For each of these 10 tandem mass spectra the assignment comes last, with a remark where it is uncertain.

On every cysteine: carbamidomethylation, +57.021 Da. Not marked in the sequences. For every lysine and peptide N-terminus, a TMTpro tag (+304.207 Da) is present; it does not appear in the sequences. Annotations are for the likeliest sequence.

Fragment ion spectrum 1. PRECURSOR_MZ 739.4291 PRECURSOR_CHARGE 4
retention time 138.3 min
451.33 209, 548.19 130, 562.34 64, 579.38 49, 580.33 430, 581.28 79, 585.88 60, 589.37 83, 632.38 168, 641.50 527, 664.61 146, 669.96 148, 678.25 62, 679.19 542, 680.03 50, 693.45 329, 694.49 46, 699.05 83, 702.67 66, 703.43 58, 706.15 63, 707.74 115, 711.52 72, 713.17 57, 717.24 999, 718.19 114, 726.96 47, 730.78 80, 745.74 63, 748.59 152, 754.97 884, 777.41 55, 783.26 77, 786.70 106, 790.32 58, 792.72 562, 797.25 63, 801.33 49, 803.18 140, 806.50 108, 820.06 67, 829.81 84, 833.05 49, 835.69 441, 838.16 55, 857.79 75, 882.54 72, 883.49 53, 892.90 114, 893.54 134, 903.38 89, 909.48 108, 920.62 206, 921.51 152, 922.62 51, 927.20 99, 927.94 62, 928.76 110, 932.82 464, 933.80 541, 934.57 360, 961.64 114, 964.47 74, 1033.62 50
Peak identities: 451.33 is y1 +K; 580.33 is y2 +E; 693.45 is y3 +L; 806.50 is y4 +L; 920.62 is y5 +N; 1033.62 is y6 +L; 730.78 is y9^2 +CEH; 664.61 is y11^3 +KV; 589.37 is b3 +GQV; 964.47 is b6 +LFD; 699.05 is b7^2 +K; 748.59 is b8^2 +V; 892.90 is b10^2 +CE; 961.64 is b11^2 +H; 679.19 is b12^3 +L; 717.24 is b13^3 +N; 754.97 is b14^3 +L; 792.72 is b15^3 +L; 835.69 is b16^3 +E; 562.34 is y2-H2O; 641.50 is b11^3 or y8-H2O^2; 581.28 is y2 M+1; 694.49 is y3 M+1; 921.51 is y5 M+1
Leading candidate: GQVLFDKVCEHLNLLEK (prob. 0.99)
Calculated monoisotopic mass: 2953.6881 Da
Intensity explained: 60%
Backbone bonds with an ion: 11 of 16
Neutral mass: 2953.687 Da
Residues the ladder does not order: G1-V3, L4-D6, C9-E10

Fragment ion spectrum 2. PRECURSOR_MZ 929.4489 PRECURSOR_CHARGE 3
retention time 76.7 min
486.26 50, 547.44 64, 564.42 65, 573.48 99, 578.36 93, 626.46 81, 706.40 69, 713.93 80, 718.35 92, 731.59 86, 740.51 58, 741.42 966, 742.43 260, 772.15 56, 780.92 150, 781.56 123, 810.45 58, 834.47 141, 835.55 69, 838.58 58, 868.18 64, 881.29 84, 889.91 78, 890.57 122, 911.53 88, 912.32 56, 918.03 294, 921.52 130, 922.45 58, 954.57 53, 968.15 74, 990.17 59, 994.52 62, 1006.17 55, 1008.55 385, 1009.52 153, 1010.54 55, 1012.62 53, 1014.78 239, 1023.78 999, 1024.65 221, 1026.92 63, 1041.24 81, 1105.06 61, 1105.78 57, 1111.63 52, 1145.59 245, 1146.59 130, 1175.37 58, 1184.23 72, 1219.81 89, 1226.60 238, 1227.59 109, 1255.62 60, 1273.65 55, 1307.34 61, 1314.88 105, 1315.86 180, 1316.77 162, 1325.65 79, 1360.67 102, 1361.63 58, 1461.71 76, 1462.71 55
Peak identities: 578.36 is y6; 706.40 is y7 +Q; 834.47 is y9 +GA; 921.52 is y10 +S; 1008.55 is y11 +S; 1145.59 is y12 +H; 573.48 is y12^2; 1273.65 is y13 +Q; 1360.67 is y14 +S; 1461.71 is y15 +T; 731.59 is y15^2; 780.92 is y16^2 +V; 1023.78 is y21^2; 626.46 is b3 +SAY; 741.42 is b4 +D; 1012.62 is b7 +PSS; 1111.63 is b8 +V; 1226.60 is b9 +D; 1325.65 is b10 +V; 713.93 is b11^2 +T; 889.91 is b14^2 +SQH; 1041.24 is b18^2; 1105.06 is b19^2 +Q; 1184.23 is b21^2 +SA; 1219.81 is b22^2 +A; 564.42 is y12-H2O^2; 1255.62 is y13-H2O; 994.52 is b7-H2O; 968.15 is b16-H2O^2; 810.45 is a5; 742.43 is b4 M+1; 835.55 is y9 M+1; 1009.52 is y11 M+1; 1146.59 is y12 M+1; 1227.59 is b9 M+1; 1361.63 is y14 M+1; 1462.71 is y15 M+1
Leading candidate: SAYDPSSVDVTSQHSSGAQSAASSR (prob. 0.99)
Calculated monoisotopic mass: 2785.3075 Da
Intensity explained: 68%
Backbone bonds with an ion: 16 of 24
Neutral mass: 2785.325 Da
Residues the ladder does not order: S1-Y3, P5-S7, G17-A18, S20-A21, S23-R25

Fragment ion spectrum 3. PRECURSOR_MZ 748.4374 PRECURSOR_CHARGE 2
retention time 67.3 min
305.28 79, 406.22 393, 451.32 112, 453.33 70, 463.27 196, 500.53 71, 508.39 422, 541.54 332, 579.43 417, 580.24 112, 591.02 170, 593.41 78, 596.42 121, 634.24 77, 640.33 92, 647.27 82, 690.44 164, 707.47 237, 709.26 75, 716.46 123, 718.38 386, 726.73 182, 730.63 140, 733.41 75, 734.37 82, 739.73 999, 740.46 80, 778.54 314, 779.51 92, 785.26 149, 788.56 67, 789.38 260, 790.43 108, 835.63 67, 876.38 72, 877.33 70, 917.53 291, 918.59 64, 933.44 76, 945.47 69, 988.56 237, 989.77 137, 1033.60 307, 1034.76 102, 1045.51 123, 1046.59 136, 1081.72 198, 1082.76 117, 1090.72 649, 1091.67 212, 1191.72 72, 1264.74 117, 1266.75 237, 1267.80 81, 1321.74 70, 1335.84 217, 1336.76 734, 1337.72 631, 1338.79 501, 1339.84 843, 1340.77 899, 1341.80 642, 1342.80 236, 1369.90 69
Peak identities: 451.32 is y1 +K; 508.39 is y2 +G; 579.43 is y3 +A; 707.47 is y4 +Q; 778.54 is y5 +A; 1033.60 is y8 +PSA; 1090.72 is y9 +G; 406.22 is b1 +T; 463.27 is b2 +G; 647.27 is b4 +PS; 718.38 is b5 +A; 789.38 is b6 +A; 917.53 is b7 +Q; 988.56 is b8 +A; 1045.51 is b9 +G; 690.44 is y4-NH3 or a5; 739.73 is precursor-H2O^2; 580.24 is y3 M+1; 779.51 is y5 M+1; 790.43 is b6 M+1; 1034.76 is y8 M+1; 1091.67 is y9 M+1
Leading candidate: TGPSAAQAGK (prob. 0.99)
Calculated monoisotopic mass: 1494.8651 Da
Intensity explained: 42%
Backbone bonds with an ion: 8 of 9
Neutral mass: 1494.860 Da
Residues the ladder does not order: P3-S4

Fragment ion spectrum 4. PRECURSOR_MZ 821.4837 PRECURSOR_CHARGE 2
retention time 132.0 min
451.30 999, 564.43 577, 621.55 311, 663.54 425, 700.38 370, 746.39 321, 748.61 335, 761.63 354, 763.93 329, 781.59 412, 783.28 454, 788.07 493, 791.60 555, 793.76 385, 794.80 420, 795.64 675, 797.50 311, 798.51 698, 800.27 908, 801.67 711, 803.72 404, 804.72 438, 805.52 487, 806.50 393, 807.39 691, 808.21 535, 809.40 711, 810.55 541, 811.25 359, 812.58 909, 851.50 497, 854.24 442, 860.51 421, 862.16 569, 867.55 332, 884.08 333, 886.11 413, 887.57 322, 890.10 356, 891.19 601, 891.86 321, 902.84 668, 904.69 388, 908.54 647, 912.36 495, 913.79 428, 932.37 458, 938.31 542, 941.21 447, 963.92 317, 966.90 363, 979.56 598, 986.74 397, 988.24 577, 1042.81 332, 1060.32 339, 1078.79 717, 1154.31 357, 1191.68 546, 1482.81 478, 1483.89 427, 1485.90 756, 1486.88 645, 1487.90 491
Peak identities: 451.30 is y1 +K; 564.43 is y2 +L; 663.54 is y3 +V; 791.60 is y4 +Q; 904.69 is y5 +L; 851.50 is b4; 979.56 is b5 +Q; 1191.68 is b7 +VL; 812.58 is precursor-H2O^2
Leading candidate: CCILQVLK (prob. 0.95)
Calculated monoisotopic mass: 1640.9603 Da
Intensity explained: 17%
Backbone bonds with an ion: 5 of 7
Neutral mass: 1640.953 Da
Residues the ladder does not order: C1-I3

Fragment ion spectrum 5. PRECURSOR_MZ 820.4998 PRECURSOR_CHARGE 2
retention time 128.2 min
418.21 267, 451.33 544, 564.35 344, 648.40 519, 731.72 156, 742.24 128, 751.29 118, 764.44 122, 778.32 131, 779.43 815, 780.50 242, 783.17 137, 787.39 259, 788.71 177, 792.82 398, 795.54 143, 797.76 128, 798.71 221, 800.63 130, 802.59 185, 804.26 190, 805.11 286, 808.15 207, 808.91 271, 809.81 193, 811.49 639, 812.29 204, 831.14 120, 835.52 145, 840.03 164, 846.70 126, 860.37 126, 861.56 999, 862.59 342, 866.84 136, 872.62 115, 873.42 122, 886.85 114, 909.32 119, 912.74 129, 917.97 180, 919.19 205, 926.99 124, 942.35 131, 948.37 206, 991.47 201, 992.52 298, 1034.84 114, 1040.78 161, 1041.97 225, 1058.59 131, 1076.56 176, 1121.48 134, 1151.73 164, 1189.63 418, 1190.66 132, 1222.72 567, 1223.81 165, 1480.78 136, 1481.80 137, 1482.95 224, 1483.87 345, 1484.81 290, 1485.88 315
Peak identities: 451.33 is y1 +K; 564.35 is y2 +I; 764.44 is y4 +SI; 861.56 is y5 +P; 992.52 is y6 +M; 1222.72 is y8 +TE; 418.21 is b1 +I; 648.40 is b3 +TE; 779.43 is b4 +M; 1076.56 is b7 +PSI; 1189.63 is b8 +I; 1058.59 is b7-H2O; 811.49 is precursor-H2O^2; 780.50 is b4 M+1; 862.59 is y5 M+1; 1190.66 is b8 M+1; 1223.81 is y8 M+1
Leading candidate: ITEMPSIIK (prob. 0.99)
Calculated monoisotopic mass: 1638.9876 Da
Intensity explained: 45%
Backbone bonds with an ion: 6 of 8
Neutral mass: 1638.985 Da
Residues the ladder does not order: T2-E3, S6-I7

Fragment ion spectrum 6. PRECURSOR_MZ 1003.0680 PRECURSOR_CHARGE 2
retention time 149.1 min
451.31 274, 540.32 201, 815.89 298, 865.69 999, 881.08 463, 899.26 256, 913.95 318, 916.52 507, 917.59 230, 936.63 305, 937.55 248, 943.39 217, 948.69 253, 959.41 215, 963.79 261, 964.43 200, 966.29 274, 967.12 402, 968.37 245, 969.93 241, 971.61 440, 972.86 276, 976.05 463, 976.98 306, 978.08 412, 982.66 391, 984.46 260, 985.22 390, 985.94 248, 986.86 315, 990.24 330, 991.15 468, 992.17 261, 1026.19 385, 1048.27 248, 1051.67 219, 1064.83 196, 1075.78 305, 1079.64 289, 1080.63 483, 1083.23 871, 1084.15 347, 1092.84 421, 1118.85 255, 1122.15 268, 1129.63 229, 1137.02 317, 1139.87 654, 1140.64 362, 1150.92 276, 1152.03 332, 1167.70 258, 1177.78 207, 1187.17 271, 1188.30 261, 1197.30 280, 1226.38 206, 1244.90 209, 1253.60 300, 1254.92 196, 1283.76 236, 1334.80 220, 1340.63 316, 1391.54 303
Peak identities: 451.31 is y1 +K; 1167.70 is y7; 1080.63 is b6; 1340.63 is b8 +EM
Leading candidate: AYWLLEEMLTK (prob. 0.65) or AMSTNTMVLTSIK (prob. 0.05) or none of these (prob. 0.30)
More than one peptide fits the precursor and some of the fragments.
Neutral mass: 2004.121 Da

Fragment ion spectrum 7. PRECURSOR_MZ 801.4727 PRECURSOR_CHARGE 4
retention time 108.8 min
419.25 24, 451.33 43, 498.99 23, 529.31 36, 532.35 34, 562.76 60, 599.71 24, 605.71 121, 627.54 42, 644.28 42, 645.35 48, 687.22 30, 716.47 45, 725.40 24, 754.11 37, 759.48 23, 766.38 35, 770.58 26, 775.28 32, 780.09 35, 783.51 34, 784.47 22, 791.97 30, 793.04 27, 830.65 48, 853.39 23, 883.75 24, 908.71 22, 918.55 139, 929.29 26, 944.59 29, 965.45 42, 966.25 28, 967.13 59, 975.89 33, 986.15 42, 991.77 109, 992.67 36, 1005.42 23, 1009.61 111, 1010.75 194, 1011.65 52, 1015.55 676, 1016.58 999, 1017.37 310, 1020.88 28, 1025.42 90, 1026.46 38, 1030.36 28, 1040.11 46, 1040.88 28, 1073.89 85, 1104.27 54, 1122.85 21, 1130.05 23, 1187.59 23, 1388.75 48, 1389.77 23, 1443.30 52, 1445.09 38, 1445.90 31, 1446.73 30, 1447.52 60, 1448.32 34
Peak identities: 451.33 is y1 +K; 883.75 is y2 +K; 1030.36 is y9^2; 1073.89 is y10^2 +S; 419.25 is b1 +N; 532.35 is b2 +L; 645.35 is b3 +L; 830.65 is b5 +NA; 944.59 is b6 +N; 1388.75 is b10; 1040.11 is b13^2 +EKE; 1104.27 is b14^2 +Q; 918.55 is b16^3 +LK; 1389.77 is b10 M+1
Leading candidate: NLLNANLSEDEKEQLKK (prob. 0.99)
Calculated monoisotopic mass: 3201.8715 Da
Intensity explained: 14%
Backbone bonds with an ion: 12 of 16
Neutral mass: 3201.862 Da
Residues the ladder does not order: N4-A5, E9-D10, E11-E13

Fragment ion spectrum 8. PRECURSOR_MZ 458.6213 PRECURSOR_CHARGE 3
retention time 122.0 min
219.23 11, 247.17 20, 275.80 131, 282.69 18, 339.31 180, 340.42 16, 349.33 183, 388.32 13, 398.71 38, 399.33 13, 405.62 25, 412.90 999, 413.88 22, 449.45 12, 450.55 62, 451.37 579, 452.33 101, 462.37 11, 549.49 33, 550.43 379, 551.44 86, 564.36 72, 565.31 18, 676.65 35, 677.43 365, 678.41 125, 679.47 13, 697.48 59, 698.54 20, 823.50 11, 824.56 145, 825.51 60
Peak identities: 451.37 is y1 +K; 550.43 is y2 +V; 275.80 is y2^2; 697.48 is y3 +F; 349.33 is y3^2; 564.36 is b3 +ATS; 677.43 is b4 +I; 339.31 is b4^2; 824.56 is b5 +F; 412.90 is b5^2; 452.33 is y1 M+1; 551.44 is y2 M+1; 565.31 is b3 M+1; 678.41 is b4 M+1; 698.54 is y3 M+1; 825.51 is b5 M+1
Leading candidate: ATSIFVK (prob. 0.99)
Calculated monoisotopic mass: 1372.8575 Da
Intensity explained: 91%
Backbone bonds with an ion: 4 of 6
Neutral mass: 1372.842 Da
Residues the ladder does not order: A1-S3

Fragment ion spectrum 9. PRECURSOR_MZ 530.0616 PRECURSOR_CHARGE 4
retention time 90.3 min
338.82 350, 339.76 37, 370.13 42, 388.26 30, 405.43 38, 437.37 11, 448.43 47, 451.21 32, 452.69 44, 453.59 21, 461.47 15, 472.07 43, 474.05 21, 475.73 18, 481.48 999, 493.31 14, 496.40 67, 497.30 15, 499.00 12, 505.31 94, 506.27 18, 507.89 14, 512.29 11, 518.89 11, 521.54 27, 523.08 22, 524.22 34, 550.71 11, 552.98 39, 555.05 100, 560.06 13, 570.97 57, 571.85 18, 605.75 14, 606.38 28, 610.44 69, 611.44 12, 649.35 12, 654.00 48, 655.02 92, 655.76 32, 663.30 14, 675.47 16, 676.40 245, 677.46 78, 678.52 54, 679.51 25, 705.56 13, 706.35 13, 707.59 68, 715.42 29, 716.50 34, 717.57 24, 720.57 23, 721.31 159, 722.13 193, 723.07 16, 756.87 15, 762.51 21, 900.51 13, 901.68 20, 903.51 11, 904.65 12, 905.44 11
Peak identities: 676.40 is y3 +PQK; 338.82 is y3^2; 555.05 is y4^2 +K; 655.02 is y6^2 +SI; 720.57 is y7^2 +M; 505.31 is b6^2; 721.31 is b7^2 +K; 677.46 is y3 M+1
Leading candidate: M(ox)PEMSIKPQK (prob. 0.98)
Calculated monoisotopic mass: 2116.2206 Da
Intensity explained: 30%
Backbone bonds with an ion: 4 of 9
Neutral mass: 2116.217 Da
Residues the ladder does not order: M1-E3, S5-I6, P8-K10

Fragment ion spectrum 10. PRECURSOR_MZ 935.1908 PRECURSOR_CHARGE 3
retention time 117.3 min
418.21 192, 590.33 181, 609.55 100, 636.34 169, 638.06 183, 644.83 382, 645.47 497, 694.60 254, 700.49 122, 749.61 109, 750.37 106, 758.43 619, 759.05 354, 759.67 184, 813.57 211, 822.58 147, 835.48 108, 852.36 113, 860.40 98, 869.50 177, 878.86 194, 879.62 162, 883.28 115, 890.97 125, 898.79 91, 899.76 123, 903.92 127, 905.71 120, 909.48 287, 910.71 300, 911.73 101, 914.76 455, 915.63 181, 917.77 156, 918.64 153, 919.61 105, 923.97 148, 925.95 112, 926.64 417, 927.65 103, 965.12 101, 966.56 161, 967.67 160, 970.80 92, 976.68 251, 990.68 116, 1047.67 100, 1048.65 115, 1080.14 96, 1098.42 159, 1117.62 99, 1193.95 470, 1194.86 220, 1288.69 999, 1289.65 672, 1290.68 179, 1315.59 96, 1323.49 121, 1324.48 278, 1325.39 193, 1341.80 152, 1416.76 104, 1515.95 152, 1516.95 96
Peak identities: 909.48 is y10; 966.56 is y11 +G; 1288.69 is y14 +PPQ; 644.83 is y14^2; 1416.76 is y15 +Q; 890.97 is y19^2; 1193.95 is y25^2; 418.21 is b1 +L; 700.49 is b4 +PGQ; 813.57 is b5 +L; 926.64 is b6 +L; 609.55 is b9^2 +PGH; 638.06 is b10^2 +G; 694.60 is b11^2 +L; 1515.95 is b12 +Q; 758.43 is b12^2; 1315.59 is b25^2; 910.71 is b15-H2O^2; 927.65 is b6 M+1; 1289.65 is y14 M+1; 1516.95 is b12 M+1
Leading candidate: LPGQLLPGHGLQPPQGPPGGQAGGLR (prob. 0.90)
Calculated monoisotopic mass: 2802.5578 Da
Intensity explained: 46%
Backbone bonds with an ion: 12 of 25
Neutral mass: 2802.551 Da
Residues the ladder does not order: P2-Q4, G8-H9, P13-Q15, P17-L25

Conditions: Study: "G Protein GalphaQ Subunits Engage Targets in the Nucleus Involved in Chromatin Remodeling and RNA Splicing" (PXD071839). In terms of species, the sample is from Homo sapiens. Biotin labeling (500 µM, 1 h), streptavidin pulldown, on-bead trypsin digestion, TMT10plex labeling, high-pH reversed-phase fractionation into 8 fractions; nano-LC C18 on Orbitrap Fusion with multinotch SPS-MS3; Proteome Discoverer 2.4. Sample conditions: strain: HEK293A; material: cells; extract: streptavidin pulldown of biotinylated proteins; multiplexed conditions: Galphaq(Q209L)-TurboID, Galphaq(wild type)-TurboID, TurboID-CaaX control. The sample was digested using trypsin. Instrument: Orbitrap Fusion, CID. MS2 resolution: low (0.5 m/z tolerance).